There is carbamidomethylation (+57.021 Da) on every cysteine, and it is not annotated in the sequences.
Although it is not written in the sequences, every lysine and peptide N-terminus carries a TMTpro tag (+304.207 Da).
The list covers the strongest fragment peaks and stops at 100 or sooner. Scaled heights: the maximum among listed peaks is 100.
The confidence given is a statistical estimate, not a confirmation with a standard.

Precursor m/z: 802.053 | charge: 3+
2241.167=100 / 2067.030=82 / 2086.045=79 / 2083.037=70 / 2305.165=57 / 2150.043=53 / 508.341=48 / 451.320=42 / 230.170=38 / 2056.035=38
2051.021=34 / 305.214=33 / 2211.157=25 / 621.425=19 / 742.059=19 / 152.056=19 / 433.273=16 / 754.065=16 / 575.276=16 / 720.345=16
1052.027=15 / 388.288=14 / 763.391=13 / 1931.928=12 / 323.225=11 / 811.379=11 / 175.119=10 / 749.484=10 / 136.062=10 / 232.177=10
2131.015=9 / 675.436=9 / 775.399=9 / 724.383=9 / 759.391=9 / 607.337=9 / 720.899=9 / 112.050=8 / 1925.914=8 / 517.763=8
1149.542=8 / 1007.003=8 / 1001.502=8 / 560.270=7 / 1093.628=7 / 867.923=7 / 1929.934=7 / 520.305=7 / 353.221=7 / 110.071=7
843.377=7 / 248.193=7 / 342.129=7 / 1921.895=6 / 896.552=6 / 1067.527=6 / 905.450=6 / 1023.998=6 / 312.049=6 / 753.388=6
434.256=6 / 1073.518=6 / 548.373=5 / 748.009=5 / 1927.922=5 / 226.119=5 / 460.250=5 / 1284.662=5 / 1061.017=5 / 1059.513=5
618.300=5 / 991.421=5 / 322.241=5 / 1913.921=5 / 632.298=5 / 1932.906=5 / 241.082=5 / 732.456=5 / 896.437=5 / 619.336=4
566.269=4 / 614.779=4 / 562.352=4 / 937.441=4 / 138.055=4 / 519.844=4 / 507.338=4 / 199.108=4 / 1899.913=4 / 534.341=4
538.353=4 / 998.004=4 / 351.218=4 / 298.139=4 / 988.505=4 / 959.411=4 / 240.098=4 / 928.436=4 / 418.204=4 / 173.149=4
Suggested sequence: QSSS[Phospho]SRDDNM[Oxidation]FQIGK
Certainty: 0.45
Also possible: QSSSS[Phospho]RDDNM[Oxidation]FQIGK (0.45); QSS[Phospho]SSRDDNM[Oxidation]FQIGK (0.05)
Localization is not certain.
Organism: Mus musculus; Observed mass: 2403.137 Da
Assigned peaks for the leading candidate: 508.34 (y2), 451.32 (y1), 305.21 (intact tag), 621.43 (y3), 433.27 (b1), 575.28 (b8-98^2+), 763.39 (b5-98), 749.48 (y4), 607.34 (b3), 517.76 (b7-98^2+), 1149.54 (b8-98), 1093.63 (y7-64), 520.31 (b2), 843.38 (b12-98^2+), 896.55 (y5), 460.25 (b6-98^2+), 632.30 (b9-98^2+), 732.46 (y4-17), 928.44 (b14-98^2+)

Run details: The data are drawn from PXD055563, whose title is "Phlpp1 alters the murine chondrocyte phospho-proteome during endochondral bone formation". Sampled organism(s): Mus musculus. The sample: material: chondrocytes; extract: phosphopeptide enriched (Fe-NTA); fraction: 09. Protease: trypsin. The mass spectrometer used for acquisition was Orbitrap Fusion Lumos.